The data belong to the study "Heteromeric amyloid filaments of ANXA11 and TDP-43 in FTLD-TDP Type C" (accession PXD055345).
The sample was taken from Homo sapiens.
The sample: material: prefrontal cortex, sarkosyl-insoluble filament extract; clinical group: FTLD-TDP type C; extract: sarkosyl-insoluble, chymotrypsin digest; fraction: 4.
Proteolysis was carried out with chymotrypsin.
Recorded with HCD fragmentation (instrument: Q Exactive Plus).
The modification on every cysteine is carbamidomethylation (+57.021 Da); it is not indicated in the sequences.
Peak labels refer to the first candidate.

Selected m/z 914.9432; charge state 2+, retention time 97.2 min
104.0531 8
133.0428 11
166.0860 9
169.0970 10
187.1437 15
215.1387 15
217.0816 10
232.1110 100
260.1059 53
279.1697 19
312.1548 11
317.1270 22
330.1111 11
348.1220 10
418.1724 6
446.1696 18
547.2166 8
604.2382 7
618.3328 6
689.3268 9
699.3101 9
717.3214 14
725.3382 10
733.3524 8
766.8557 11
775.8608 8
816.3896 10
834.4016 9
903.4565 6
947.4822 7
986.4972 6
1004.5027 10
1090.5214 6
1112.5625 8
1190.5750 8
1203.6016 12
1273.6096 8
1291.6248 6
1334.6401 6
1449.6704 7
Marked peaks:
m/z 232.1110: a2
m/z 260.1059: b2
m/z 317.1270: b3
m/z 279.1697: y2
m/z 446.1696: b4
m/z 215.1387: int. TL
m/z 187.1437: int. TL-CO
m/z 717.3214: b7
m/z 1203.6016: b12
m/z 766.8557: b15-H2O^2+
m/z 330.1111: int. MDT-H2O
m/z 133.0428: a1
m/z 725.3382: b14^2+
m/z 217.0816: int. DT
m/z 348.1220: int. MDT
m/z 689.3268: a7
m/z 166.0860: y1
m/z 699.3101: b7-H2O
m/z 1112.5625: y10
m/z 775.8608: b15^2+
m/z 547.2166: b5
m/z 104.0531: immonium M
m/z 1449.6704: b14
m/z 604.2382: b6
m/z 418.1724: a4
m/z 1334.6401: b13
m/z 1090.5214: b11
Peptide: CVGETGLGKSTLMDTLF - 0.50; CVGETGIGKSTLMDTLF - 0.50
Measured neutral mass: 1827.872 Da